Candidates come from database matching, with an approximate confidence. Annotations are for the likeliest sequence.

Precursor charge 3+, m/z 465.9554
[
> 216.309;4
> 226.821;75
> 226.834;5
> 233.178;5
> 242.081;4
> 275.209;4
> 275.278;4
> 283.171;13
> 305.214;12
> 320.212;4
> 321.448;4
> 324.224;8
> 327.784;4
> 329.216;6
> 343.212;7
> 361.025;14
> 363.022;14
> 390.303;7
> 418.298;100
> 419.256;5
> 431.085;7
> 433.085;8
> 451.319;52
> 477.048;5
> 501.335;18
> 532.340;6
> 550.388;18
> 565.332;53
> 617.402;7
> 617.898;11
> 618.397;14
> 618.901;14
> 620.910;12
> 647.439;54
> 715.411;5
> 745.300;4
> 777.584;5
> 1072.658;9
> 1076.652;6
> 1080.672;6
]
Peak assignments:
- y1, 451.319
- y2, 550.388
- y3, 647.439
- y3²⁺, 324.224
- b1, 418.298
- b2, 565.332
- b2-CH4SO, 501.335
- a1, 390.303
- tag ion, 305.214
Peptide matches: {"[TMTpro]-LM[Oxidation]PSPVK[TMTpro]": "high"}
Molecular formula: C51[13C]14H112N10[15N]4O16S; Precursor error: -0.6 ppm; Share of listed intensity explained: 53%; Cleavages seen: 5 of 6; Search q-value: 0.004; Neutral mass: 1394.844 Da; Residues the ladder does not order: P3-S4

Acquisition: The proteins had been digested by trypsin. Acquisition instrument: Orbitrap Fusion Lumos.